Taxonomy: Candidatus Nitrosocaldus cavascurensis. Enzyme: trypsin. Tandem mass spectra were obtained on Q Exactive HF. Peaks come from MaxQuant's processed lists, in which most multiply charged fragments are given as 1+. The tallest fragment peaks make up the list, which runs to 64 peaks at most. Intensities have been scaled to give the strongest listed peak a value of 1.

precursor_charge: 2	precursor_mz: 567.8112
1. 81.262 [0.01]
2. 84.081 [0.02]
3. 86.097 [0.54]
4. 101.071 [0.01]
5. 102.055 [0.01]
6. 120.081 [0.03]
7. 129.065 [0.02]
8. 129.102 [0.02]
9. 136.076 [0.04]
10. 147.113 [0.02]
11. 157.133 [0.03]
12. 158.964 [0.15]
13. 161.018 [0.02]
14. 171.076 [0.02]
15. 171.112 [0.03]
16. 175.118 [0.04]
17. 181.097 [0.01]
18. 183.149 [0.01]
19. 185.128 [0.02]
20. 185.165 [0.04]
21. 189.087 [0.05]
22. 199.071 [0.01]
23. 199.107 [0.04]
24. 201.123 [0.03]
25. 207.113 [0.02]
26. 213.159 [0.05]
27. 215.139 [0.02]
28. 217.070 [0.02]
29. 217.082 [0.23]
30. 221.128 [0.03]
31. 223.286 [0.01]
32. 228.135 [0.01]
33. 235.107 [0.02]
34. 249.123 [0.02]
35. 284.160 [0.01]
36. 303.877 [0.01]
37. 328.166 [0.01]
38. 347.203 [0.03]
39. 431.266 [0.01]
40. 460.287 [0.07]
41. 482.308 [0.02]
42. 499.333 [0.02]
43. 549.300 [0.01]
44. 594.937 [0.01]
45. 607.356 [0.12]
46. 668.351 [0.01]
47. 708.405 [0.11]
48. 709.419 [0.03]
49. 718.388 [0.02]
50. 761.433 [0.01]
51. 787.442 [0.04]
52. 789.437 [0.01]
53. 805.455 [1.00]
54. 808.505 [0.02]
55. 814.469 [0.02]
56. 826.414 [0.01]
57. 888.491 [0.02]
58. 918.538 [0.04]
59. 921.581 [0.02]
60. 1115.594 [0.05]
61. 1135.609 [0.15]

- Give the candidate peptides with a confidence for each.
  TDIPTFITAR - 0.99

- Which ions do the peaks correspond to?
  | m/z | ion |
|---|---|
| 86.097 | imm. L/I |
| 120.081 | imm. F |
| 171.112 | int PT-CO |
| 175.118 | y1 |
| 181.097 | int PT-H2O |
| 189.087 | a2 |
| 199.071 | b2-H2O |
| 199.107 | int PT |
| 215.139 | int IT |
| 217.082 | b2 |
| 221.128 | int TF-CO |
| 249.123 | int TF |
| 347.203 | y3 |
| 460.287 | y4 |
| 607.356 | y5 |
| 708.405 | y6 |
| 787.442 | y7-H2O |
| 805.455 | y7 |
| 918.538 | y8 |

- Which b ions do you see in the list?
  b2.

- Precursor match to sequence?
  Calculated m/z 567.8113 implies an error of -0.2 ppm.

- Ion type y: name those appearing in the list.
  y1, y3, y4, y5, y6, y7 and y8.